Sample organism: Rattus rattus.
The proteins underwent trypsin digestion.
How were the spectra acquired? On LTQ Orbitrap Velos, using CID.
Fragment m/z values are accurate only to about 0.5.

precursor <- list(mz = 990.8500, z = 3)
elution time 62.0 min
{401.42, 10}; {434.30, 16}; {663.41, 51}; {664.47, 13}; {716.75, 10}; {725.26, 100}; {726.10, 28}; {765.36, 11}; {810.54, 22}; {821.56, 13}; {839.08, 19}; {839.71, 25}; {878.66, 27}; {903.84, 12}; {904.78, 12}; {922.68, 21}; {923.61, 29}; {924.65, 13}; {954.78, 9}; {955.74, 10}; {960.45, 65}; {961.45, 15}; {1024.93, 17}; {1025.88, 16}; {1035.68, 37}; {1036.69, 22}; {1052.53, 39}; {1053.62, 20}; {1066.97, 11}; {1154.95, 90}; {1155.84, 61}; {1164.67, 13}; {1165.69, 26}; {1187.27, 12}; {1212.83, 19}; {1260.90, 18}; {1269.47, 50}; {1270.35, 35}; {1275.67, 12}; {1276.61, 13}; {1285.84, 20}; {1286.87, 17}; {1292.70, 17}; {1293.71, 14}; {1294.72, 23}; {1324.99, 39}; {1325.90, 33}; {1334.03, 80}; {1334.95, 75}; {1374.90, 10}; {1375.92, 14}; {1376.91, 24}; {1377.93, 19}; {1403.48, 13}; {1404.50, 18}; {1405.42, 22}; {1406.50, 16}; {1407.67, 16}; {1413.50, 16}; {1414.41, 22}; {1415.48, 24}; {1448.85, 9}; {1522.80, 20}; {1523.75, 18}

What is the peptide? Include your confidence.
(itraq8)-ENDFIEIELDRQELTYQELLR
Probability: 99%

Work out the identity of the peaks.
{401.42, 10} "y3"; {434.30, 16} "b1"; {663.41, 51} "b3"; {664.47, 13} "b3 isotope"; {716.75, 10} "?"; {725.26, 100} "y11^2+"; {726.10, 28} "?"; {765.36, 11} "?"; {810.54, 22} "b4"; {821.56, 13} "y6"; {839.08, 19} "y13^2+"; {839.71, 25} "?"; {878.66, 27} "?"; {903.84, 12} "y14^2+ or b12^2+"; {904.78, 12} "?"; {922.68, 21} "y7"; {923.61, 29} "b5"; {924.65, 13} "b5 isotope"; {954.78, 9} "?"; {955.74, 10} "?"; {960.45, 65} "y15^2+"; {961.45, 15} "?"; {1024.93, 17} "y16^2+ or b14^2+"; {1025.88, 16} "?"; {1035.68, 37} "y8"; {1036.69, 22} "y8 isotope"; {1052.53, 39} "b6"; {1053.62, 20} "b6 isotope"; {1066.97, 11} "?"; {1154.95, 90} "y18^2+"; {1155.84, 61} "?"; {1164.67, 13} "y9"; {1165.69, 26} "b7"; {1187.27, 12} "?"; {1212.83, 19} "?"; {1260.90, 18} "?"; {1269.47, 50} "y20^2+"; {1270.35, 35} "?"; {1275.67, 12} "?"; {1276.61, 13} "?"; {1285.84, 20} "b18^2+"; {1286.87, 17} "?"; {1292.70, 17} "y10"; {1293.71, 14} "y10 isotope"; {1294.72, 23} "b8"; {1324.99, 39} "?"; {1325.90, 33} "?"; {1334.03, 80} "?"; {1334.95, 75} "?"; {1374.90, 10} "?"; {1375.92, 14} "?"; {1376.91, 24} "?"; {1377.93, 19} "?"; {1403.48, 13} "?"; {1404.50, 18} "?"; {1405.42, 22} "?"; {1406.50, 16} "?"; {1407.67, 16} "?"; {1413.50, 16} "?"; {1414.41, 22} "?"; {1415.48, 24} "?"; {1448.85, 9} "y11"; {1522.80, 20} "b10"; {1523.75, 18} "b10 isotope"

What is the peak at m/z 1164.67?
The signal at m/z 1164.67 is annotated y9: the last 9 residues (ELTYQELLR), charge 1+.

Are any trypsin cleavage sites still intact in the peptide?
The sequence shows 1: after R11.

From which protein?
Ankrd40 protein (Ankrd40, A0A9K3Y7U6, Rattus norvegicus), residues 269 to 289 (shared; other genes: 1).

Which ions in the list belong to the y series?
y3, y6, y7, y8, y9, y10, y11, y13, y15, y18 and y20.